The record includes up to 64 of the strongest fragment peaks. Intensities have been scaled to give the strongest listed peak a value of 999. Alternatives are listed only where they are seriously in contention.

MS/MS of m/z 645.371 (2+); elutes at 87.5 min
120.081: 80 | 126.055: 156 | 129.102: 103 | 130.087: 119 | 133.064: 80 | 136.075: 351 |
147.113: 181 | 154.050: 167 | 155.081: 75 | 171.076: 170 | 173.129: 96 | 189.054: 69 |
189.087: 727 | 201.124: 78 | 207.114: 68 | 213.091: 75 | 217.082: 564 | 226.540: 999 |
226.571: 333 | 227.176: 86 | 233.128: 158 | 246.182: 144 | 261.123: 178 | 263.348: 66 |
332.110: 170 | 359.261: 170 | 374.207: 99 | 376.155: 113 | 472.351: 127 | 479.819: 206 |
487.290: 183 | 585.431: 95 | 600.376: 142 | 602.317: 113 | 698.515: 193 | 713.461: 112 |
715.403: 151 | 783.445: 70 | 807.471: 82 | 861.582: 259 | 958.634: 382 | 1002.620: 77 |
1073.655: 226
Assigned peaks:
mz,ion
147.113,y1 +K
246.182,y2 +V
359.261,y3 +L
472.351,y4 +L
585.431,y5 +L
698.515,y6 +L
861.582,y7 +Y
958.634,y8 +P
479.819,y8 2+
1073.655,y9 +D
217.082,b2 +SE
332.110,b3 +D
129.102,y1-H2O
130.087,y1-NH3
189.087,a2
227.176,int(LL)
233.128,int(PY-CO)
261.123,int(PY)
374.207,int(PYL)
487.290,int(PYLL)
600.376,int(PYLLL)
713.461,int(PYLLLL)
136.075,imm. Y
Likeliest peptide: SEDPYLLLLVK
Estimated confidence: near certain
Monoisotopic mass: 1288.7279 Da
Bonds covered: 9 of 10
Order not shown by the fragments: S1-E2

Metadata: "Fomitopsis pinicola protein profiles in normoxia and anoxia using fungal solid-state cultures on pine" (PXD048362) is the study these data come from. Sampled organism(s): Fomitopsis pinicola. Proteolytic enzyme: trypsin. Acquisition was done on Orbitrap Exploris 480.